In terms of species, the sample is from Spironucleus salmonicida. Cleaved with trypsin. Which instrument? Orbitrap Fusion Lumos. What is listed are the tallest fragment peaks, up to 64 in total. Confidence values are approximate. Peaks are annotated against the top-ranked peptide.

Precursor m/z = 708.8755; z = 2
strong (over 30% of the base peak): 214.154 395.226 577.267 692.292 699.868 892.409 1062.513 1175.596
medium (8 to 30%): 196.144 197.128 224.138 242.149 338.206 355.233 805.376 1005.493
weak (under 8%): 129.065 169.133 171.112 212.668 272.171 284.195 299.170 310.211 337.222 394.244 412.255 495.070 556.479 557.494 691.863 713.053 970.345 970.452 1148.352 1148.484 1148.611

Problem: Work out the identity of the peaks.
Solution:
577.267  y5
692.292  y6
805.376  y7
892.409  y8
1005.493  y9
1062.513  y10
1175.596  y11
242.149  b2
355.233  b3
412.255  b4
224.138  b2-H2O
337.222  b3-H2O
338.206  b3-NH3
394.244  b4-H2O
395.226  b4-NH3
214.154  a2
699.868  prec-H2O++
171.112  int IG
284.195  int IIG

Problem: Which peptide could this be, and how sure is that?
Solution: QIIGLSIDSNNSR
Assignment confidence: almost certain, 99%

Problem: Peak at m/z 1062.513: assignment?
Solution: m/z 1062.513 is y10: the last 10 residues (GLSIDSNNSR), charge 1+.

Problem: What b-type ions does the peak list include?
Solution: b2, b3 and b4.

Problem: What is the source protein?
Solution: peptidylprolyl isomerase (SS50377_14516, V6LLK0), residues 36 to 48.

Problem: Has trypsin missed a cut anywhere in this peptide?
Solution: Count: 0.